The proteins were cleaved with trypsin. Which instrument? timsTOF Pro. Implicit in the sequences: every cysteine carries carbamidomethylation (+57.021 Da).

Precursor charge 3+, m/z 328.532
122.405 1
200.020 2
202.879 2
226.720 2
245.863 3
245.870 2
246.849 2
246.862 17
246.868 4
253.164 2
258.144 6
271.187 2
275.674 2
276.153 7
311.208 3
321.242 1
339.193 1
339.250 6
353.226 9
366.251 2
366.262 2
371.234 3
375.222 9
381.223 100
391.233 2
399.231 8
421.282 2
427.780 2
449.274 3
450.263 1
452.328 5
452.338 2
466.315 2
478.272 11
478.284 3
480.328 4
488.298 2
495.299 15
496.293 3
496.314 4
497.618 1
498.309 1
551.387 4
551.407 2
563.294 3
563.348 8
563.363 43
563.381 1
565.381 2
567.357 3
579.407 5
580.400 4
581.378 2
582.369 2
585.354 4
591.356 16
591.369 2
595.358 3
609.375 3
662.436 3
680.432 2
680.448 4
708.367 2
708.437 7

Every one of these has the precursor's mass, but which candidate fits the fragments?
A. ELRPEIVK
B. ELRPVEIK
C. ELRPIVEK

C, that is, ELRPIVEK. A count of matched b and y ions gives 6 for A, 7 for B and 10 for C.

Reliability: very high
What each peak is:
ion	m/z
y2-H2O	258.144
y2	276.153
y6(2+)	371.234
y3	375.222
b3-H2O	381.223
b3	399.231
y7(2+)	427.780
int. RPIV	466.315
b4-H2O	478.272
int. LRPI	480.328
y4	488.298
b4	496.293
y5-H2O	567.357
a5	581.378
y5	585.354
b5-H2O	591.356
b5	609.375
b6	708.437